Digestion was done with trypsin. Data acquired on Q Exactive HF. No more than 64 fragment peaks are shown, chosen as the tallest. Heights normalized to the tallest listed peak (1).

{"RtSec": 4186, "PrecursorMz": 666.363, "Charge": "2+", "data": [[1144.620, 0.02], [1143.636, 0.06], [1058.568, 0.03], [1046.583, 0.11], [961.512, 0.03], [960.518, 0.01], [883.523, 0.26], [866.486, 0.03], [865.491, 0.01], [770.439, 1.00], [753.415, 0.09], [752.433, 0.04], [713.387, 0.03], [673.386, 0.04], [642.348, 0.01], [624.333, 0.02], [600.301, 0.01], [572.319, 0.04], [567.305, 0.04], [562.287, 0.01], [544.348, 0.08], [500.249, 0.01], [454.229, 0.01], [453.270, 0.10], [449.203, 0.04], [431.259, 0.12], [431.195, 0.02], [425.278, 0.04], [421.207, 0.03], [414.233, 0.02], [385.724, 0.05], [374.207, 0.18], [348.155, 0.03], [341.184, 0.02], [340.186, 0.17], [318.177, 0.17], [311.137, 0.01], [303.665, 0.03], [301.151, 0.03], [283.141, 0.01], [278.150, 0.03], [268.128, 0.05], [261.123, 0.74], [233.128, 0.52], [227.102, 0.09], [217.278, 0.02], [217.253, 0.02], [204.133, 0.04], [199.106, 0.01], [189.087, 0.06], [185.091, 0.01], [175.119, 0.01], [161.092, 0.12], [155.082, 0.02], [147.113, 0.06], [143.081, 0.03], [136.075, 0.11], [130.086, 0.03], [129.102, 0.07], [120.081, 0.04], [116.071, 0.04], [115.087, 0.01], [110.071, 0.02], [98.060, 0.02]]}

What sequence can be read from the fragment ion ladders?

The neutral mass is 1330.711 Da for the 2+ precursor at m/z 666.363.

y series, C-terminal end first, starting from the mass of water plus a proton (19.018):
y1 147.113: +128.095 = K
y2 204.133: +57.020 = G
y3 318.177: +114.044 = N
y4 431.259: +113.082 = L/I
y5 544.348: +113.089 = L/I
y6 673.386: +129.038 = E
y7 770.439: +97.053 = P
y8 883.523: +113.084 = L/I
y9 1046.583: +163.060 = Y
y10 1143.636: +97.053 = P
Whole peptide (MH+) minus the last y ion: 188.08 = tentatively S + T, order unknown

b fragments, read from the N-terminus, starting with one proton (1.007):
b2 189.087: +188.080 = tentatively G + M, or S + T, order unknown
b4 449.203: +260.116 = tentatively L/I + M(+15.99), or P + Y, order unknown
b5 562.287: +113.084 = L/I

Partial sequence: <gap 188.080>PYLPELLNGK. I and L are not distinguished.

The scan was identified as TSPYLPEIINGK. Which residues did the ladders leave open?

188.080: TS, 188.080 by calculation
Peptide mass: 1330.713 Da (calculated).

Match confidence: confident, 99%
Interpreted peaks:
129.102 → y1-H2O
130.086 → y1-NH3
136.075 → immonium Y
147.113 → y1
161.092 → a2
185.091 → int SP
189.087 → b2
199.106 → int PE-CO
204.133 → y2
227.102 → int PE
233.128 → int PY-CO
261.123 → int PY
268.128 → b3-H2O
301.151 → y3-NH3
318.177 → y3
340.186 → int LPE
348.155 → int SPY
374.207 → int PYL
385.724 → y7^2
414.233 → y4-NH3
421.207 → a4
431.195 → b4-H2O
431.259 → y4
449.203 → b4
453.270 → int LPEI
544.348 → y5
562.287 → b5
572.319 → y10^2
600.301 → int PYLPE
624.333 → int PEIING
673.386 → y6
713.387 → int PYLPEI
752.433 → y7-H2O
753.415 → y7-NH3
770.439 → y7
883.523 → y8
1046.583 → y9
1143.636 → y10